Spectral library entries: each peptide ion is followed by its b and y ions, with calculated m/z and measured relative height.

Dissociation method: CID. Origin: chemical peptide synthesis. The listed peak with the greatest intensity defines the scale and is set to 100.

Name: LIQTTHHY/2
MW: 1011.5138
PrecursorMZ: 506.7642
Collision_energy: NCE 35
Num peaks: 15
182.081 14 y1+
227.175 25 b2+
319.140 9 y2+
329.651 5 y5++
355.234 13 b3+
393.680 42 y6++
416.227 46 b7++
450.222 26 y7++
456.199 12 y3+
557.329 12 b5+
658.294 61 y5+
694.388 4 b6+
786.353 100 y6+
831.447 14 b7+
899.437 2 y7+

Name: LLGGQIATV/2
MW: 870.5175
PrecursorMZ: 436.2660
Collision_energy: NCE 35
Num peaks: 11
219.134 61 y2+
227.175 33 b2+
290.171 50 y3+
341.218 11 b4+
403.255 39 y4+
469.277 44 b5+
531.314 17 y5+
582.361 83 b6+
645.357 22 y7+
653.398 83 b7+
754.446 100 b8+

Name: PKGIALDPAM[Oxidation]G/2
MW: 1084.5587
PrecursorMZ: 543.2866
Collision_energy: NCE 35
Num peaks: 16
223.075 13 y2+
226.155 4 b2+
283.176 2 b3+
294.112 3 y3+
391.165 80 y4+
396.261 11 b4+
432.253 5 b9++
467.298 9 b5+
494.760 3 y10++
506.192 86 y5+
580.382 52 b6+
619.276 5 y6+
690.313 11 y7+
695.409 100 b7+
860.418 4 y9+
863.499 21 b9+